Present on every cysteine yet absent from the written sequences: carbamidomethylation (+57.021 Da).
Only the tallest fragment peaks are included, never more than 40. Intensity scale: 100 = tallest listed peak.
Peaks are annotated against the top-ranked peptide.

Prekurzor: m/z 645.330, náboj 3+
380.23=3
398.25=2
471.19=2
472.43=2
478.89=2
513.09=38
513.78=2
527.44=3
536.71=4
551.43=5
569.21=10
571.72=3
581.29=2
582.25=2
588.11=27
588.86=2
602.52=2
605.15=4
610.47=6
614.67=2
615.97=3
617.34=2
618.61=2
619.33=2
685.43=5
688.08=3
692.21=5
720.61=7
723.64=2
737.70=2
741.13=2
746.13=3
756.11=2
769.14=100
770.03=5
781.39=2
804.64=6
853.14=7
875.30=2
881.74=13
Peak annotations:
y14 2+ 720.61
y15 2+ +P 769.14
y15 3+ 513.09
y16 2+ +A 804.64
y17 2+ +P 853.14
y17 3+ 569.21
y18 2+ +G 881.74
y18 3+ 588.11
b5-H2O 380.23
Hits:
  ATGPAPGPS(fo)VDRETVAAPGR (0.35)
Neutral mass: 1932.968 Da

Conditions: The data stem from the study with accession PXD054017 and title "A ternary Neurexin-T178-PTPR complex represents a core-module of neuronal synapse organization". The study's record names Mus musculus and Rattus norvegicus. Experimental condition: material: brain membrane fraction; treatment: affinity purification with anti-GBRG2; method: Orbitrap Elite, CID top10. Digestion enzyme: trypsin. Expect fragment mass errors of up to 0.5 m/z.